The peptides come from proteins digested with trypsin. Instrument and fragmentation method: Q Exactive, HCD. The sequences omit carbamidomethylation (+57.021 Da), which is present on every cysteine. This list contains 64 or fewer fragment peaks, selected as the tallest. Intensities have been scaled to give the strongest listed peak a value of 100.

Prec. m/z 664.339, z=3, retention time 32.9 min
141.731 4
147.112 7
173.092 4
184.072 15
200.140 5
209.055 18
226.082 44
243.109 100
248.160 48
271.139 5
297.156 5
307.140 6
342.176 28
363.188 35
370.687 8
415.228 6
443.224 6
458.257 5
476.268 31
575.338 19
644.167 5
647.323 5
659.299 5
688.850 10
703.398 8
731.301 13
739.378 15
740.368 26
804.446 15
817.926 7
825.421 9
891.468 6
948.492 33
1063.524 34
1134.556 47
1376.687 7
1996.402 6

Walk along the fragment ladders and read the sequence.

The precursor m/z of 664.339 at charge 3+ translates to a neutral mass of 1989.995 Da.

Here is the y series, read from the C-terminus and starting from water plus a proton (19.018):
y1 147.112: +128.094 = K
y2 248.160: +101.048 = T
y3 363.188: +115.028 = D
y4 476.268: +113.080 = L/I
y5 575.338: +99.070 = V
y6 703.398: +128.060 = Q
y7 804.446: +101.048 = T
y8 891.468: +87.022 = S
y9 948.492: +57.024 = G
y10 1063.524: +115.032 = D
y11 1134.556: +71.032 = A
y 1376.687: +242.131 = possibly E + L/I, or K + N (order not shown)
From the final y ion to the whole peptide (MH+): 614.32 = a stretch of undetermined residues

Reading the b ions from the N-terminus, with a proton (1.007) as the start:
b2 243.109: +242.102 = possibly N + Q (order not shown)
b3 342.176: +99.067 = V
b4 443.224: +101.048 = T

Given the precursor mass, the b ion at 443.224 and the y ion at 1376.687 break bonds that are 172.10 apart: possibly A + T (order not shown)

These steps get as far as {242.102}VT{172.10}{242.131}ADGSTQVLDTK, leaving the gaps open. Read L as L or I.

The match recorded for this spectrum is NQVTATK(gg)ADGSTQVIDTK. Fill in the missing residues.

NQ accounts for the 242.102 gap (calc. 242.102).
AT accounts for the 172.10 gap (calc. 172.085).
K(gg) accounts for the 242.131 gap (calc. 242.138).
Total: 1989.997 Da calculated, 1989.995 Da from the precursor.

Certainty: 99%
Explained peaks:
* 147.112 = y1
* 248.160 = y2
* 363.188 = y3
* 476.268 = y4
* 575.338 = y5
* 703.398 = y6
* 804.446 = y7
* 891.468 = y8
* 948.492 = y9
* 1063.524 = y10
* 1134.556 = y11
* 1376.687 = y12
* 688.850 = y12²⁺
* 739.378 = y13²⁺
* 825.421 = y15²⁺
* 243.109 = b2
* 342.176 = b3
* 443.224 = b4
* 173.092 = y3-H2O²⁺
* 458.257 = y4-H2O
* 226.082 = b2-NH3
* 415.228 = a4